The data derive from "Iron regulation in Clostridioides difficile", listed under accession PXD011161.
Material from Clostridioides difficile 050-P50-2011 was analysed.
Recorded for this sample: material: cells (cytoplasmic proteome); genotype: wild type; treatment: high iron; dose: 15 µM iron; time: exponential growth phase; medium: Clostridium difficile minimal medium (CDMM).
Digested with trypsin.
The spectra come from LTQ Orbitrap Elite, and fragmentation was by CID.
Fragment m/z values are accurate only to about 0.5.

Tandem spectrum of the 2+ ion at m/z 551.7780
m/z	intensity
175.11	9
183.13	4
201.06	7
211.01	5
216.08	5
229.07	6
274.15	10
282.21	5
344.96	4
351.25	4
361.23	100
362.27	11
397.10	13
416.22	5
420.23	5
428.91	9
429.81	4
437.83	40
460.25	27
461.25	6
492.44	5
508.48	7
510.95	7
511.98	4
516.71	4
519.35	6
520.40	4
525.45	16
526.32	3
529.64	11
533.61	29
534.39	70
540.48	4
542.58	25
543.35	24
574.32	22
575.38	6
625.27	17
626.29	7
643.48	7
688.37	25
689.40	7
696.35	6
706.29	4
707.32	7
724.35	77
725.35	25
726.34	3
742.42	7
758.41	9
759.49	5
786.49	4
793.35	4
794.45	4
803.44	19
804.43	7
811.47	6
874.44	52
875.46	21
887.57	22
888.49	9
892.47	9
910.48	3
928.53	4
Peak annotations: {"y1 +R": 175.11, "y2 +V": 274.15, "y3 +S": 361.23, "y4 +V": 460.25, "y5 +N": 574.32, "y6 +N": 688.37, "y7 +D": 803.44, "y8 +A": 874.44, "y8++": 437.83, "b2 +EV": 229.07, "b7": 742.42, "b9 +SV": 928.53, "y8-H2O++": 428.91, "b2-H2O": 211.01, "b3-H2O": 282.21, "b4-H2O": 397.10, "b6-H2O": 625.27, "b7-H2O": 724.35, "b9-H2O": 910.48, "a2": 201.06, "prec-H2O++": 542.58, "y3 M+1": 362.27, "y4 M+1": 461.25, "y5 M+1": 575.38, "y6 M+1": 689.40, "y7 M+1": 804.43, "y8 M+1": 875.46}
Proposed peptide: EVADNNVSVR
Confidence in the match: high, 99%
Mods: none | Calculated mass: 1101.5415 Da | Error: -0.0 ppm | Share of listed intensity explained: 60% | Backbone bonds with an ion: 8 of 9 | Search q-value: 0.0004 | Organism: Clostridioides difficile | Neutral mass: 1101.541 Da | Order not shown by the fragments: E1-V2